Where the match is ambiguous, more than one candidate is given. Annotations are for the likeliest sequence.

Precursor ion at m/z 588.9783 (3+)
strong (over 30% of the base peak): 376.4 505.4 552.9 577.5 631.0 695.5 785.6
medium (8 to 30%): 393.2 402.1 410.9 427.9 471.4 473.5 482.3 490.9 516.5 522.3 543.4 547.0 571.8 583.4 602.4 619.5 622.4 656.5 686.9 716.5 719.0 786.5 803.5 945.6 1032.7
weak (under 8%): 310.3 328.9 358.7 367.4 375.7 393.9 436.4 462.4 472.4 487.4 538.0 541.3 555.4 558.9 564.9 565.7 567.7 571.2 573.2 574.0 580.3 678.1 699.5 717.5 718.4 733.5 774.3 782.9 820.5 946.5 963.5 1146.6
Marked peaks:
m/z 376.4: y1 +K[TMT6plex]
m/z 505.4: y2 +E
m/z 619.5: y3 +N
m/z 310.3: y3^2+
m/z 733.5: y4 +N
m/z 367.4: y4^2+
m/z 820.5: y5 +S
m/z 410.9: y5^2+
m/z 490.9: y6^2+ +C[Carbamidomethyl]
m/z 555.4: y7^2+ +E
m/z 543.4: b3 +[TMT6plex]-LEA
m/z 656.5: b4 +L
m/z 785.6: b5 +E
m/z 393.2: b5^2+
m/z 945.6: b6 +C[Carbamidomethyl]
m/z 473.5: b6^2+
m/z 1032.7: b7 +S
m/z 1146.6: b8 +N
m/z 631.0: b9^2+ +N
m/z 695.5: b10^2+ +E
m/z 487.4: y2-H2O
m/z 602.4: y3-NH3
m/z 716.5: y4-NH3
m/z 803.5: y5-NH3
m/z 963.5: y6-NH3
m/z 564.9: b8-H2O^2+
m/z 583.4: parent-H2O^3+
m/z 717.5: y4-NH3 13C
m/z 786.5: b5 13C
m/z 946.5: b6 13C
Leading candidate: [TMT6plex]-LEALEC[Carbamidomethyl]SNNEK[TMT6plex]
Confidence in the match: 99%
Lower-ranked matches: -
Elemental formula: C68[13C]8H127N17[15N]2O26S
Source protein: ATPase family AAA domain-containing protein 2B (ATAD2B, Q9ULI0)
Observed mass: 1763.913 Da

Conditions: Species of origin: Homo sapiens. Experimental condition: run type: fraction series; strain: Jurkat; material: cells; health: T-cell acute lymphoblastic leukemia cell line; time: 4 hours; tmt channels: vehicle (DMSO) x3, ALV1 1 µM, ALV2 1 µM; fraction: 19. Proteins were subjected to digestion with trypsin. MS2 spectra: CID, acquired on Orbitrap Fusion Lumos. Fragment tolerance: 0.5 m/z.